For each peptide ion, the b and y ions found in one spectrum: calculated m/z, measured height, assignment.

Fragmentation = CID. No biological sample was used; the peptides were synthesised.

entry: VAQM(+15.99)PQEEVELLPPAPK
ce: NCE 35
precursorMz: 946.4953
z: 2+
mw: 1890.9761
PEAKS
299.171 2.00 [b3]
412.255 3.00 [y4]
446.207 10.00 [b4]
509.308 100.00 [y5]
622.392 8.00 [y6]
723.896 3.00 [y13^2+]
735.476 3.00 [y7]
797.413 5.00 [y14^2+]
800.361 2.00 [b7]
861.443 11.00 [y15^2+]
864.519 6.00 [y8]
896.961 2.00 [y16^2+]
929.403 3.00 [b8]
963.587 4.00 [y9]
1028.472 3.00 [b9]
1092.630 5.00 [y10]
1157.514 3.00 [b10]
1221.672 4.00 [y11]
1270.598 10.00 [b11]
1349.731 2.00 [y12]
1383.682 54.98 [b12]
1446.784 41.99 [y13]
1593.819 3.00 [y14]
1648.825 1.00 [b15]

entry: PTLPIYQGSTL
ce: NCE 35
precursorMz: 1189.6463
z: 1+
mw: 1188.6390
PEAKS
409.245 2.00 [b4]
505.262 6.00 [y5]
522.329 9.00 [b5]
668.325 21.00 [y6]
685.392 18.01 [b6]
813.451 26.00 [b7]
870.472 9.00 [b8]
878.462 100.00 [y8]
957.504 13.00 [b9]
991.546 29.00 [y9]
1058.552 20.00 [b10]

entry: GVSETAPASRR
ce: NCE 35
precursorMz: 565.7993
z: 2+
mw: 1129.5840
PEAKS
175.119 18.99 [y1]
244.129 8.00 [b3]
293.675 17.00 [y5^2+]
329.193 20.00 [y6^2+]
331.220 2.00 [y2]
373.172 3.00 [b4]
379.717 100.00 [y7^2+]
418.252 4.00 [y3]
444.238 12.00 [y8^2+]
474.219 4.00 [b5]
478.743 14.00 [b10^2+]
487.754 64.01 [y9^2+]
489.289 4.00 [y4]
537.289 11.00 [y10^2+]
545.257 21.00 [b6]
586.342 62.01 [y5]
642.309 3.00 [b7]
657.379 10.00 [y6]
713.346 4.00 [b8]
758.427 17.00 [y7]
800.378 7.00 [b9]
887.469 2.00 [y8]
956.480 37.01 [b10]
974.501 31.01 [y9]

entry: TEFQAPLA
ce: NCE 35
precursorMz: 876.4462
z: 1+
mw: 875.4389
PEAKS
300.192 7.00 [y3]
371.229 7.00 [y4]
378.166 4.00 [b3]
499.287 4.00 [y5]
506.225 6.00 [b4]
577.262 100.00 [b5]
646.356 8.00 [y6]
674.314 3.00 [b6]
787.398 34.01 [b7]

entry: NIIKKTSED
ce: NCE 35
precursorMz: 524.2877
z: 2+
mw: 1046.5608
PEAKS
228.134 37.01 [b2]
263.087 2.00 [y2]
341.218 17.00 [b3]
350.119 3.00 [y3]
410.724 24.00 [y7^2+]
451.167 4.00 [y4]
457.769 15.00 [b8^2+]
467.266 26.00 [y8^2+]
579.262 28.00 [y5]
597.408 3.00 [b5]
698.456 4.00 [b6]
707.357 40.99 [y6]
785.488 4.00 [b7]
820.441 100.00 [y7]

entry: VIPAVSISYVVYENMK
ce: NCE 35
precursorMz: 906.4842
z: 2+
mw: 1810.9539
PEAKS
392.196 3.00 [y3]
480.318 2.00 [b5]
521.239 5.00 [y4]
567.350 2.00 [b6]
680.434 3.00 [b7]
684.302 13.00 [y5]
767.466 3.00 [b8]
783.371 8.00 [y6]
800.408 100.00 [y14^2+]
882.439 6.00 [y7]
930.529 2.00 [b9]
1029.598 5.00 [b10]
1045.502 8.00 [y8]
1128.666 6.00 [b11]
1132.534 15.00 [y9]
1245.618 3.00 [y10]
1291.730 3.00 [b12]
1332.650 7.00 [y11]
1420.772 3.00 [b13]
1431.719 2.00 [y12]
1599.809 3.00 [y14]

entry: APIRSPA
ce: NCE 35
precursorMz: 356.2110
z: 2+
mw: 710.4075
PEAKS
169.097 9.00 [b2]
187.108 4.00 [y2]
272.166 3.00 [y5^2+]
274.140 3.00 [y3]
282.181 2.00 [b3]
311.687 8.00 [b6^2+]
320.692 100.00 [y6^2+]
430.241 9.00 [y4]
438.282 3.00 [b4]
525.314 5.00 [b5]
543.325 33.01 [y5]
640.378 5.00 [y6]

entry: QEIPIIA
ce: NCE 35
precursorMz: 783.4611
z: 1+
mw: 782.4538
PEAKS
258.108 2.00 [b2]
371.193 16.00 [b3]
413.276 100.00 [y4]
468.245 4.00 [b4]
526.360 10.00 [y5]
581.329 28.00 [b5]
694.413 89.99 [b6]

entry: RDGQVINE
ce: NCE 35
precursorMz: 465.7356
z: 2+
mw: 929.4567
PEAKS
148.060 12.00 [y1]
229.111 1.00 [b4^2+]
262.103 60.01 [y2]
272.135 1.00 [b2]
329.157 1.00 [b3]
335.188 9.00 [b6^2+]
375.187 21.00 [y3]
392.209 20.00 [b7^2+]
457.215 89.99 [b4]
474.256 4.00 [y4]
556.284 30.00 [b5]
669.368 100.00 [b6]
783.411 30.00 [b7]